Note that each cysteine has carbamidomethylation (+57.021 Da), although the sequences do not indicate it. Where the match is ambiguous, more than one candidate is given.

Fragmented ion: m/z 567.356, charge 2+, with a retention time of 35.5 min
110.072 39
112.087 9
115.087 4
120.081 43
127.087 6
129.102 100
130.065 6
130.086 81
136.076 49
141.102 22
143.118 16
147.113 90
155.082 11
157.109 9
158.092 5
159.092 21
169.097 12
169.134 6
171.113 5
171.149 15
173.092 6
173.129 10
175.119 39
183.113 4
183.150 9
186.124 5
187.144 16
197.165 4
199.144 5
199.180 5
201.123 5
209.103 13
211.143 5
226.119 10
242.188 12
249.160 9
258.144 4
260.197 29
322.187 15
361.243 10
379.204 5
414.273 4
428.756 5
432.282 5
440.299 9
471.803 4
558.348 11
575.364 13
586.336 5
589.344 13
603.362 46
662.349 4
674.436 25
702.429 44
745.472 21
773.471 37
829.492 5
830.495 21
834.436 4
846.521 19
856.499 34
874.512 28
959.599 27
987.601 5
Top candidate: RLLGYVATLK (99%)
Backbone bonds with an ion: 6 of 9; Protein match: Cold shock domain-containing protein E1 (CSDE1, O75534); Residues the ladder does not order: R1-G4
Fragment matches: {"Imm-R-NH3": 112.087, "y1-H2O": 129.102, "y1-NH3": 130.086, "Imm-Y": 136.076, "internal-LG-CO": 143.118, "y1": 147.113, "internal-AT-H2O": 155.082, "internal-LG": 171.113, "internal-AT": 173.092, "y2-H2O": 242.188, "y2": 260.197, "y3": 361.243, "y4-H2O": 414.273, "b8-H2O(2+)": 428.756, "y4": 432.282, "b4": 440.299, "precursor-H2O(2+)": 558.348, "a5": 575.364, "b5-NH3": 586.336, "b5": 603.362, "a6": 674.436, "b6": 702.429, "a7": 745.472, "b7": 773.471, "a8": 846.521, "b8-H2O": 856.499, "b8": 874.512, "y9-H2O": 959.599, "b9": 987.601}

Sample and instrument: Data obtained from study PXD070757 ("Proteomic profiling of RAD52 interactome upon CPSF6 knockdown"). This one is from Homo sapiens. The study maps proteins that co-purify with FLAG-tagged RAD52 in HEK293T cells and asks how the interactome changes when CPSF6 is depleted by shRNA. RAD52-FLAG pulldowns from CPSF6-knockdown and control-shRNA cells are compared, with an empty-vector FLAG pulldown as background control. Digestion of the proteins employed trypsin. Which instrument and fragmentation? Q Exactive and HCD.